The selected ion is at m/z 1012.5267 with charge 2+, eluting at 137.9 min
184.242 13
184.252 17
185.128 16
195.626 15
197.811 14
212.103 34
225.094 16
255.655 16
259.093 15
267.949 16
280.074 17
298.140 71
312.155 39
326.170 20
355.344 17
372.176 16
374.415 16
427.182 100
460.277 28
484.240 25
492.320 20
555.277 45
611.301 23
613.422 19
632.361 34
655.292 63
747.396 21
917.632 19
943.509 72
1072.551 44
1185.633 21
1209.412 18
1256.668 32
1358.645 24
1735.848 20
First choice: IDPAEEIALEPVDTAAIEK, 0.99
Chemical formula: C89H146N20O33
Intensity explained: 66%
Cleavages seen: 9 of 18
From protein: Outer membrane efflux protein, putative (CT1347, Q8KCR6)
Location: 234-252
Fragment annotation: 460.277 y4, 632.361 y6, 747.396 y7, 943.509 y9, 1072.551 y10, 1185.633 y11, 1256.668 y12, 326.170 b3, 655.292 b6, 298.140 int. PAE, 312.155 int. PVD, 372.176 int. EEI, 427.182 int. PAEE, 484.240 int. PVDTA, 555.277 int. PVDTAA, 611.301 int. PAEEIA

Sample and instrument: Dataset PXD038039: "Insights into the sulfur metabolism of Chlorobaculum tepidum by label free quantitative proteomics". The specimen is from Chlorobaculum tepidum TLS. Recorded for this sample: material: whole cell lysate; time: 40 hours post incubation. Digestion of the proteins employed trypsin. Precursor fragmentation: HCD.